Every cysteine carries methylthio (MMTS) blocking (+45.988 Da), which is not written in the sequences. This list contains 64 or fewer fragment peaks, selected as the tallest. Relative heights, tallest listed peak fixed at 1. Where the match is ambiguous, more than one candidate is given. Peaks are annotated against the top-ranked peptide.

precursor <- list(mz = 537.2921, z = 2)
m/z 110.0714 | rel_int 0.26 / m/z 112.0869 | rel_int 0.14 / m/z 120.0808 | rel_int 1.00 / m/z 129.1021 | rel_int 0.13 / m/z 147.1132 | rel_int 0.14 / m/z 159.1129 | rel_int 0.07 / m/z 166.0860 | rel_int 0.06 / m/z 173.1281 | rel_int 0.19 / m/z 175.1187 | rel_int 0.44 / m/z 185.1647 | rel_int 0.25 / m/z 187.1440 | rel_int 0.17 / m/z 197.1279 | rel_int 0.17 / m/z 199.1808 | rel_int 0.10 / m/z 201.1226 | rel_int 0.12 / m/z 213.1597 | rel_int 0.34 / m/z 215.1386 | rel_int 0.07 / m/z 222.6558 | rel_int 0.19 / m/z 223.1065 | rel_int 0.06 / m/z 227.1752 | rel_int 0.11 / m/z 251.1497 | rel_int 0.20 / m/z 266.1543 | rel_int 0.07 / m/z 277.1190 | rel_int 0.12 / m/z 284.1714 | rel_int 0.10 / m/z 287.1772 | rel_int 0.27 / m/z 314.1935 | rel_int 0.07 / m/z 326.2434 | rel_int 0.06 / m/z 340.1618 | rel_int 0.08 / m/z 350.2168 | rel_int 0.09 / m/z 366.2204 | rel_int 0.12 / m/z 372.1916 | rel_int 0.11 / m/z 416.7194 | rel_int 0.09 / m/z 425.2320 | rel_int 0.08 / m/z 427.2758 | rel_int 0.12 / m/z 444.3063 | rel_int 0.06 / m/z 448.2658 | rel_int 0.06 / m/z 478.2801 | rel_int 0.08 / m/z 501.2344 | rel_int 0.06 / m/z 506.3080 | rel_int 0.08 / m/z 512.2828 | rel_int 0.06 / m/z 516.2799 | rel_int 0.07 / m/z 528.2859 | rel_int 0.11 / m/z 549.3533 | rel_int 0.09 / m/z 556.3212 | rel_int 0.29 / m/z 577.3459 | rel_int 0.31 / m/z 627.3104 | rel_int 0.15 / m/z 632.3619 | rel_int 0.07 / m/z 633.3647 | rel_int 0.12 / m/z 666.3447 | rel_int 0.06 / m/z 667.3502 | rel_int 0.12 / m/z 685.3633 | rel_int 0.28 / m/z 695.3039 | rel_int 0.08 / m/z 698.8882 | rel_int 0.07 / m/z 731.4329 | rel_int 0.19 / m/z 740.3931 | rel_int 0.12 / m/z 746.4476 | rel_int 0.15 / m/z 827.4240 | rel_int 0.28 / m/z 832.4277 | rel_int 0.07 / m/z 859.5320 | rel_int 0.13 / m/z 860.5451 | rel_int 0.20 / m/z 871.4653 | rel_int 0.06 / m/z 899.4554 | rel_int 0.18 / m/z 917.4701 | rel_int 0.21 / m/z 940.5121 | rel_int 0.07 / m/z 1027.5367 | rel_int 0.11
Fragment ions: imm R-17 112.0869; imm F 120.0808; y(1) 175.1187; a(2) 197.1279; y(4)^2+ 287.1772; y(2)-17 314.1935; b(3) 372.1916; y(6)-17^2+ 416.7194; y(6)^2+ 425.2320; y(3)-17 427.2758; y(3) 444.3063; b(4) 501.2344; precursor-18^2+ 528.2859; y(4)-17 556.3212; y(5)-17 685.3633; y(6)-17 832.4277; a(7) 871.4653; b(7) 899.4554
Sequences that fit:
  [Gln->pyro-Glu]-QLFEELRR 99%
Mods: cyclisation to pyroglutamate on the N-terminus
Calculated monoisotopic mass: 1072.5665 Da
Precursor mass error: +2.9 ppm
Matched intensity: 38%
Cleavages seen: 5 of 7
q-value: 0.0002
Stretches of unproven order: Q1-L2, L6-R7

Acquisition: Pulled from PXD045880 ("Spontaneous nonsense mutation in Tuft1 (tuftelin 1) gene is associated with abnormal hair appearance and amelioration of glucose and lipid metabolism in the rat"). Origin (species): Rattus norvegicus. Sample conditions: strain: BXH6 recombinant inbred; material: liver; genotype: wild type. Proteolysis was carried out with trypsin. The measurements used Orbitrap Exploris 480 as the mass spectrometer and HCD for fragmentation.